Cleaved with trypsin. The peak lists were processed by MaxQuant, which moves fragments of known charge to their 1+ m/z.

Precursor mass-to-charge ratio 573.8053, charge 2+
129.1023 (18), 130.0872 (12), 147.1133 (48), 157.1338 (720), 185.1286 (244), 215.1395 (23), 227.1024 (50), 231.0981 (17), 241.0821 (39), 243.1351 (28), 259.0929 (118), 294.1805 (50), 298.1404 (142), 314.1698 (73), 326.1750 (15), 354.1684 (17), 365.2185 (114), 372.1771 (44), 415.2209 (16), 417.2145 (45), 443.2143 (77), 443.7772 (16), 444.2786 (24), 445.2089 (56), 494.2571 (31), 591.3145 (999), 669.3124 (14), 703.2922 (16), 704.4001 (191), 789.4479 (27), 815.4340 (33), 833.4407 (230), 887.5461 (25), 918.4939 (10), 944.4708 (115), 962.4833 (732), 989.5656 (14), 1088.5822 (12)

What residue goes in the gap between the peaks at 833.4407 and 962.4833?
Gap 129.0426: glutamate (E), residue mass 129.0426.

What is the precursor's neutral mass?
A neutral mass of 1145.596 Da follows from (m/z − 1.00728) × 2.

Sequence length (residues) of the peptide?
It contains 10 residues.

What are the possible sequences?
AIEEIPEAFK
P(correct): 0.99

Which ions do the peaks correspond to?
y1-H2O 129.1023 | y1-NH3 130.0872 | y1 147.1133 | a2 157.1338 | b2 185.1286 | internal-IE-CO 215.1395 | internal-PE 227.1024 | internal-EE-CO 231.0981 | internal-EE-H2O 241.0821 | internal-IE 243.1351 | internal-EE 259.0929 | y2 294.1805 | internal-PEA 298.1404 | b3 314.1698 | internal-IEE-H2O 354.1684 | y3 365.2185 | internal-IEE 372.1771 | a4 415.2209 | b4 443.2143 | internal-PEAF 445.2089 | y4 494.2571 | y5 591.3145 | y6 704.4001 | y7-H2O 815.4340 | y7 833.4407 | y8-H2O 944.4708 | y8 962.4833

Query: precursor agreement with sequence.
m/z calculated: 573.8057. Resulting error: -0.7 ppm.